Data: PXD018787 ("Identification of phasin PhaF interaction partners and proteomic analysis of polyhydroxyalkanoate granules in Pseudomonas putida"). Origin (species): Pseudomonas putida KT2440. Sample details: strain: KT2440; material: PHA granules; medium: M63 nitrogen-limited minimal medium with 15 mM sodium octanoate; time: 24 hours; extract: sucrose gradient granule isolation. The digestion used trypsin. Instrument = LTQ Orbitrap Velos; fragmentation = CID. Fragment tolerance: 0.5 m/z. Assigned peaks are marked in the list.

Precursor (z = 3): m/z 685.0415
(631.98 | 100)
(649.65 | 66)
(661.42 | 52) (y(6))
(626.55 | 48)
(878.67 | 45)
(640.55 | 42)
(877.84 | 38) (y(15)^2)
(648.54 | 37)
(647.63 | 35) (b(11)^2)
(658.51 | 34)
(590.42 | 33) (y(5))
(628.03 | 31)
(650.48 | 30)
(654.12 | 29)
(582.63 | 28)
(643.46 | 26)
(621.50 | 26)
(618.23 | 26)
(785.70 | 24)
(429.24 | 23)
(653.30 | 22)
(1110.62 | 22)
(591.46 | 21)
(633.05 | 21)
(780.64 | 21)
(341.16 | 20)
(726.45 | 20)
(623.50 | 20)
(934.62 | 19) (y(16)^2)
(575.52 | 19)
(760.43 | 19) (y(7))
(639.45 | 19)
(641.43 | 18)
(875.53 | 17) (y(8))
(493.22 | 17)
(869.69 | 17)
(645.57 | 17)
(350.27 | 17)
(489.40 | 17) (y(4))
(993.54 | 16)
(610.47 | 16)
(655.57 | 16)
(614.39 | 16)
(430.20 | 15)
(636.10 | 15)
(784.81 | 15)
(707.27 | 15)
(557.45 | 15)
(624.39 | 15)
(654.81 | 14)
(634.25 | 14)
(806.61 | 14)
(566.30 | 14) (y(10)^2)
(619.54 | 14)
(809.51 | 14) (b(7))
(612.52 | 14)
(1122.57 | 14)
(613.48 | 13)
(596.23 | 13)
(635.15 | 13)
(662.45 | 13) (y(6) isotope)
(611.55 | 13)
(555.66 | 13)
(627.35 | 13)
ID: ANIWKPVLQQDVATQSVR (prob. 99%)
Chemical formula: C91H149N27O27 | Precursor mass error: -4.4 ppm | Explained intensity: 18% | Bonds covered: 9 of 17 | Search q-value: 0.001 | Protein match: Sulfatase N-terminal domain-containing protein (PP_1838, Q88LT9) | Position in protein: 254-271 | Taxon: Pseudomonas putida | Precursor neutral mass: 2052.103 Da | Order not fixed by the main ion series: A1-N2, W4-V7, Q15-R18